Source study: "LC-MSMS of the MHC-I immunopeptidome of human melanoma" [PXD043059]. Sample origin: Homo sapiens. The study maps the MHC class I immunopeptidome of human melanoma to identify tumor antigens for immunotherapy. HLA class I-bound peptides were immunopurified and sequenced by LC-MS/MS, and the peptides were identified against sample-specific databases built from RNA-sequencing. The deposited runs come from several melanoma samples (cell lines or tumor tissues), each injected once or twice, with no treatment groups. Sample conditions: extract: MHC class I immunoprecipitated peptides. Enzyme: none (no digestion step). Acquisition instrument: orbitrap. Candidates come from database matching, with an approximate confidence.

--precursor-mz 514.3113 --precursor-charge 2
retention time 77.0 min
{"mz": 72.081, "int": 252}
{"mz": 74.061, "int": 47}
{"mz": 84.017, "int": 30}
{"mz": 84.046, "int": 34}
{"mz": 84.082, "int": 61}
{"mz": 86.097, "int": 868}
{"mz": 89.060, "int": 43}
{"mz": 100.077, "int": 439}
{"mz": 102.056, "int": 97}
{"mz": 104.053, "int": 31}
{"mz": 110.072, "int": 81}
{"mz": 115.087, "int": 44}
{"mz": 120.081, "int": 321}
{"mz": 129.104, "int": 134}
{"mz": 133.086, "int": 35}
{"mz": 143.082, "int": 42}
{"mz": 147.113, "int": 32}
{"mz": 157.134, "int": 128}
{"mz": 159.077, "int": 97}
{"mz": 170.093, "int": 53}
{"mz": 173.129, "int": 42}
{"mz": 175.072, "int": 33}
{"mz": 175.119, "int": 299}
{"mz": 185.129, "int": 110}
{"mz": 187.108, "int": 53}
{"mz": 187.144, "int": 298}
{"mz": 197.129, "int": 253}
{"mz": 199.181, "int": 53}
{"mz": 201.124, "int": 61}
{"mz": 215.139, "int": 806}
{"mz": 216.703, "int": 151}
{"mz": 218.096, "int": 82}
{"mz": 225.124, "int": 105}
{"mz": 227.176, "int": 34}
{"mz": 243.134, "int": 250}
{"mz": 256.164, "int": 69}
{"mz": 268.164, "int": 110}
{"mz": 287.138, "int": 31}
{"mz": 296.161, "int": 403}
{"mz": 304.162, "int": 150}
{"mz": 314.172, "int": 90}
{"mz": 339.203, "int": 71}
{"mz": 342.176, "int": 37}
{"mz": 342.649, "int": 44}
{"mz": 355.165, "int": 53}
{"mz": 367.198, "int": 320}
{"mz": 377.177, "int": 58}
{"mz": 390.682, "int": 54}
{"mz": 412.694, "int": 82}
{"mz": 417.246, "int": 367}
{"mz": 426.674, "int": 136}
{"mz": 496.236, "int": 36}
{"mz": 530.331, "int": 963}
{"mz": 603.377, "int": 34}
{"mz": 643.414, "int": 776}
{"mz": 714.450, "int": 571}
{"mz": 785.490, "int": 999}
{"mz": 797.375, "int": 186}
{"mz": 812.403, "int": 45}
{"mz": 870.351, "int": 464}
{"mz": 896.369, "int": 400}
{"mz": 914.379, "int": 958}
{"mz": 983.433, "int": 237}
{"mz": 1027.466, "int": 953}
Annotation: 175.12 is y1+, 304.16 is y2+, 417.25 is y3+, 530.33 is y4+, 643.41 is y5+, 714.45 is y6+, 785.49 is y7+, 243.13 is b2+, 314.17 is b3+, 287.14 is y2-NH3+, 225.12 is b2-H2O+, 296.16 is b3-H2O+, 367.20 is b4-H2O+, 102.06 is a1+, 215.14 is a2+, 115.09 is AA-CO internal, 143.08 is AA internal, 157.13 is LA-CO internal, 185.13 is LA internal, 199.18 is LL-CO internal, 227.18 is LL internal, 256.16 is LAA internal, 84.05 is immonium E-H2O, 86.10 is immonium L/I
Rank 1: ELAALLIER [0.99]
Mods: none
Elemental formula: C46H82N12O14
Intensity explained: 54%
Cleavages seen: 7 of 8
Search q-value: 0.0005
Observed mass: 1026.608 Da
Order not fixed by the main ion series: E1-L2